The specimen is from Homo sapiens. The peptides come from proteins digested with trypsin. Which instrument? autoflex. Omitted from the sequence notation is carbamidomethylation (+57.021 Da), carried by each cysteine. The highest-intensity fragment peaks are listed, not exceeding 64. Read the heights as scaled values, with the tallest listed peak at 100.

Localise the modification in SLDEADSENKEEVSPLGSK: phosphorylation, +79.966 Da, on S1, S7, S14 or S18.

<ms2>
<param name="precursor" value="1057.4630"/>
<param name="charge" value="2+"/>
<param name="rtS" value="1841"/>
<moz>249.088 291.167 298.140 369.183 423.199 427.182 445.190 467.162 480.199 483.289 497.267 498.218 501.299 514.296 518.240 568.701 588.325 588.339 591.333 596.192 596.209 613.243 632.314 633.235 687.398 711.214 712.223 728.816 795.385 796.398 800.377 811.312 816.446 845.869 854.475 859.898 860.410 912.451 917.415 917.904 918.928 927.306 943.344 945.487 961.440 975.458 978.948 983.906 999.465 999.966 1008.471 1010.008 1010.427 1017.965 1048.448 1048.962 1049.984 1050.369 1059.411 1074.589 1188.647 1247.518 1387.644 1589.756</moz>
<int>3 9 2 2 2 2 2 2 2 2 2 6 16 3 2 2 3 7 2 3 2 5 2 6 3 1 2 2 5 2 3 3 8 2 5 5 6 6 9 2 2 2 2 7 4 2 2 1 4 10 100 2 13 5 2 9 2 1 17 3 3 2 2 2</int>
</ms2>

It is on S1, making the peptide S(+79.97)LDEADSENKEEVSPLGSK. The modification must be on S1, not on S7, to fit y15^2 at 795.385, y16^2 at 859.898 and y17^2 at 917.415. Checked against y6 at 588.339, y8 at 816.446 and y17^2 at 917.415: S1 fits, no fit for S14. Putting the modification on S1 matches y3 at 291.167, y5 at 501.299 and y17^2 at 917.415; putting it on S18 does not.

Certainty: 0.99
Matched peaks:
291.167  y3
298.140  b3-H3PO4
427.182  b4-H3PO4
445.190  internal-EEVS
483.289  y5-H2O
498.218  b5-H3PO4
501.299  y5
588.339  y6
596.192  b5
613.243  b6-H3PO4
687.398  y7
711.214  b6
795.385  y15^2
816.446  y8
859.898  y16^2
917.415  y17^2
927.306  b8
943.344  b9-H3PO4
945.487  y9
1008.471  prec-H3PO4^2
1048.448  prec-H2O^2
1048.962  prec-NH3^2
1589.756  y15